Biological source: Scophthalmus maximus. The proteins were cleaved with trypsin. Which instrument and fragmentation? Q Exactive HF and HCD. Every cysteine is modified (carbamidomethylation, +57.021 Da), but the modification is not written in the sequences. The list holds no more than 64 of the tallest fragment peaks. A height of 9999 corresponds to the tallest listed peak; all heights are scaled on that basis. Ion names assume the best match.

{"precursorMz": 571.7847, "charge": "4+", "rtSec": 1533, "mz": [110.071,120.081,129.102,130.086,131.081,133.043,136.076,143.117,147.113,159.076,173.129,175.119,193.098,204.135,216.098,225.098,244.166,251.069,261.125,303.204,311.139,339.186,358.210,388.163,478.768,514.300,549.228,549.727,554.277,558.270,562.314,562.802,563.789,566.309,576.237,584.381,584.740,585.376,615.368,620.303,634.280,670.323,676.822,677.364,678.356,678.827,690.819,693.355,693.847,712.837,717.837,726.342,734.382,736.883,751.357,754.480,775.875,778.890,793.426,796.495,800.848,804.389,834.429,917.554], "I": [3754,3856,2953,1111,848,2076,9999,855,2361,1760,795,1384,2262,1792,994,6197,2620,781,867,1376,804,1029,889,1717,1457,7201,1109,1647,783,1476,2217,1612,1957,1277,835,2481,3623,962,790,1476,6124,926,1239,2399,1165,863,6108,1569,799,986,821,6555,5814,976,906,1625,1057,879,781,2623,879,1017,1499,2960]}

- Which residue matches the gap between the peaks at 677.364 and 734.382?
  Gap of 57.018 observed, consistent with residue mass 57.021 for glycine (G).

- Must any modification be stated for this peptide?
  None.

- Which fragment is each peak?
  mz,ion
147.113,y1 +K
244.166,y2 +P
358.210,y3 +N
514.300,y5 +GV
677.364,y6 +Y
339.186,y6++
734.382,y7 +G
549.228,b9++
584.740,b10++ +A
634.280,b11++ +V
690.819,b12++ +L
726.342,b13++ +A
775.875,b14++ +V
804.389,b15++ +G
129.102,y1-H2O
130.086,y1-NH3
576.237,b10-NH3++
717.837,b13-NH3++
110.071,H immonium
133.043,C(cam) immonium
136.076,Y immonium

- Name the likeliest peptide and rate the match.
  1. NCNKDDVNHAVLAVGYGVNPK: secure, 99%

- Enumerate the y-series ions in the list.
  y1, y2, y3, y5, y6 and y7.